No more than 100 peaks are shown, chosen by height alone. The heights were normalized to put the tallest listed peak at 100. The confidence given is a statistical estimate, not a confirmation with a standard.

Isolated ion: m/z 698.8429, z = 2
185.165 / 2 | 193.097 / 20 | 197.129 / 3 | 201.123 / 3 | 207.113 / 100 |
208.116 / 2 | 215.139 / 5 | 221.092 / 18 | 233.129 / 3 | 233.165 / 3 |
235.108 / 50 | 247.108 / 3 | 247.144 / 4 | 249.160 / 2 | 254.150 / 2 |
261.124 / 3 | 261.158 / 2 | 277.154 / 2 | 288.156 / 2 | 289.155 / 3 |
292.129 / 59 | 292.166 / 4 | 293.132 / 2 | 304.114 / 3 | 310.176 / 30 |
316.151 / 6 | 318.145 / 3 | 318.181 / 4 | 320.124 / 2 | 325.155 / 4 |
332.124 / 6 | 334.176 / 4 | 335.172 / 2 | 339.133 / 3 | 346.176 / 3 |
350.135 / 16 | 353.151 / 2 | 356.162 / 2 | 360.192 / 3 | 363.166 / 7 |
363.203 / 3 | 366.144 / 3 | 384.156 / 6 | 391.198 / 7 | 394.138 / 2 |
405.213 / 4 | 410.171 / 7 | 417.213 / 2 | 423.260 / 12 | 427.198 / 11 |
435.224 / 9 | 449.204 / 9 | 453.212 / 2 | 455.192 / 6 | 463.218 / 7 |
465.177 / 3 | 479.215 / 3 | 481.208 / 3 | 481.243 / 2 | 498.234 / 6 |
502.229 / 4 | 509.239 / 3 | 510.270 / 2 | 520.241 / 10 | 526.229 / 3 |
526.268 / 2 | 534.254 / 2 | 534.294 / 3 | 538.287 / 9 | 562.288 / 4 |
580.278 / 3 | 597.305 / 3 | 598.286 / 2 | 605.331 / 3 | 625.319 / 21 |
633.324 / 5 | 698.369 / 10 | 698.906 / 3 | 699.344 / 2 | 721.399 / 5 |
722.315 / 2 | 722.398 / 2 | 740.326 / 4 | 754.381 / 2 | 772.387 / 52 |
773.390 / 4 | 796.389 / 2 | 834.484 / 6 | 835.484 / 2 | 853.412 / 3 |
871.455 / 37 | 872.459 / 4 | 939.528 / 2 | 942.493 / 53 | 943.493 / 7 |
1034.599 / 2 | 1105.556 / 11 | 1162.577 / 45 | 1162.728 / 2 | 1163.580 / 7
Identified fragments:
310.176	y2 +YK
423.260	y3 +I
538.287	y4 +D
625.319	y5 +S
772.387	y6 +F
871.455	y7 +V
942.493	y8 +A
1105.556	y9 +Y
1162.577	y10 +G
235.108	b2 +AY
292.129	b3 +G
455.192	b4 +Y
526.229	b5 +A
292.166	y2-H2O
754.381	y6-H2O
207.113	a2
427.198	a4
498.234	a5
193.097	internal-YG-CO
221.092	internal-YG
247.144	internal-VF
249.160	internal-IY-CO
277.154	internal-IY
316.151	internal-SDI
318.181	internal-AVF
332.124	internal-FSD-H2O
334.176	internal-YAV
350.135	internal-FSD
384.156	internal-YGY
391.198	internal-GYAV
405.213	internal-AVFS
449.204	internal-VFSD
463.218	internal-FSDI
479.215	internal-SDIY
481.243	internal-YAVF
208.116	a2 iso1
293.132	b3 iso1
773.390	y6 iso1
872.459	y7 iso1
943.493	y8 iso1
1163.580	y10 iso1
Ranked matches:
  AYGYAVFSDIYK (confidence 99%)
Mods: none; Error: +0.1 ppm; Intensity explained: 77%; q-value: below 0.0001; Protein: Ysc84 actin-binding domain-containing protein (CT2216, Q8KAE7); Residues: 69-80; Measured neutral mass: 1395.671 Da

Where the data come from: Derived from Chlorobaculum tepidum TLS. Recorded for this sample: material: whole cell lysate; time: 20 hours post incubation. Peptides were generated by digestion with trypsin. MS2 fragmentation method: HCD.